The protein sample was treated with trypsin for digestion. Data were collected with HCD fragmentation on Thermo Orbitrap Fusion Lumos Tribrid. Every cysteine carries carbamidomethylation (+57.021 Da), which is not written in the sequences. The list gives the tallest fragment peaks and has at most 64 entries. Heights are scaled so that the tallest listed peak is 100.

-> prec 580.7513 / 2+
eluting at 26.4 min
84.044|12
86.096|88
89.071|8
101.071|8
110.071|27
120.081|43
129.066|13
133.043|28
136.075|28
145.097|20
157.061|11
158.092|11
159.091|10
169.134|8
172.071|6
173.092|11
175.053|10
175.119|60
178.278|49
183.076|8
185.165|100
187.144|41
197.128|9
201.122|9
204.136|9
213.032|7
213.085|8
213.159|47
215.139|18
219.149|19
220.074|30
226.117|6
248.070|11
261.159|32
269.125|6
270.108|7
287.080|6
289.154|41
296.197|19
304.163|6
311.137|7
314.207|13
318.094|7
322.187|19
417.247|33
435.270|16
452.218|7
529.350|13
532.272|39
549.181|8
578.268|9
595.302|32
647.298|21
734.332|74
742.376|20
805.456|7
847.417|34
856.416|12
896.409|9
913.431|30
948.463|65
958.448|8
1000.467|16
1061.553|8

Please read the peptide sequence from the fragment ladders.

The precursor at m/z 580.7513, charge 2+, has a neutral mass of 1159.488 Da.

y series, read from the C-terminus, beginning at water plus a proton (19.018):
y1 175.119: +156.101 = R
y2 322.187: +147.068 = F
y3 435.270: +113.083 = L/I
y4 595.302: +160.032 = C(+57.02)
y5 742.376: +147.074 = F
y6 856.416: +114.040 = N
y7 913.431: +57.015 = G
y8 1000.467: +87.036 = S
Beyond the last y ion, up to the whole peptide (MH+): 160.03 = C(+57.02)

Result: CSGNFCLFR, 1159.490 Da (calculated). The ladders do not distinguish L from I.

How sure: secure, 99%
Peak identities: imm. L/I 86.096, imm. F 120.081, a_1 133.043, y_1-NH3 158.092, y_1 175.119, a_2 220.074, b_2 248.070, b_3-H2O 287.080, y_2 322.187, y_3 435.270, b_5-NH3 549.181, y_4 595.302, y_5 742.376, y_6 856.416, y_7-NH3 896.409, y_7 913.431, y_8 1000.467